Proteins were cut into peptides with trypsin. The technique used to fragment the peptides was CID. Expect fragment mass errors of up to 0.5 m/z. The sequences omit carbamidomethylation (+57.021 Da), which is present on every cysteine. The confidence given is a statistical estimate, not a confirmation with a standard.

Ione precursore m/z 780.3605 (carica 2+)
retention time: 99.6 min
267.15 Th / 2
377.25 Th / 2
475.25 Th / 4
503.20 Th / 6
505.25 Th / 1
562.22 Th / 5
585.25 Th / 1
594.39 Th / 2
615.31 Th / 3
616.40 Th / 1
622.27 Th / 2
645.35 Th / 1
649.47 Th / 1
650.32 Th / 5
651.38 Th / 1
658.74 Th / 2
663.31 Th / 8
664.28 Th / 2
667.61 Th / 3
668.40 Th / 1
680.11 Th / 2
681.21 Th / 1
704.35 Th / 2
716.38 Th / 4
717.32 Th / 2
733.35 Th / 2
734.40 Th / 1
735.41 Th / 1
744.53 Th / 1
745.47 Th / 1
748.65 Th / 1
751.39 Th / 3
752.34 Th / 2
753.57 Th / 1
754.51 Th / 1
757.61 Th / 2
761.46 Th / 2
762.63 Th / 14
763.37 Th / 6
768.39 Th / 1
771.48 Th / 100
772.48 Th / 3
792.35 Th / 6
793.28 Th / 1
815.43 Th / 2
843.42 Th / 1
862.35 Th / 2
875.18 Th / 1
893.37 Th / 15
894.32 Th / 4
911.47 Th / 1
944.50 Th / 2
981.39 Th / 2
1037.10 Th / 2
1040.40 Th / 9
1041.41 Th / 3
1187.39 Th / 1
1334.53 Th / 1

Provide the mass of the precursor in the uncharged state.
M = (m/z − 1.00728) × 2 = 1558.706 Da.

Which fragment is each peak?
562.22 is y5 | 663.31 is y6 | 792.35 is y7 | 893.37 is y8 | 1040.40 is y9 | 594.39 is y10++ | 716.38 is y12++ | 503.20 is b4-NH3 | 650.32 is b5-NH3 | 751.39 is b6-NH3 | 771.48 is p-H2O++ | 651.38 is b5-NH3 isotope | 664.28 is y6 isotope | 752.34 is b6-NH3 isotope | 793.28 is y7 isotope | 894.32 is y8 isotope | 1041.41 is y9 isotope

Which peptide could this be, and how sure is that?
QPFFFTETGQSDR
Match probability: 99%

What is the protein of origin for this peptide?
Metabotropic glutamate receptor 3 (CGI_10001665, K1RWX7), residues 1924 to 1936.

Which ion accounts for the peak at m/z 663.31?
The m/z 663.31 peak is y6, meaning the last 6 residues (TGQSDR), charge 1+.

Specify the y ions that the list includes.
y5, y6, y7, y8, y9, y10 and y12.

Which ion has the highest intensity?
The m/z 771.48 peak is p-H2O++, meaning the whole peptide after loss of water.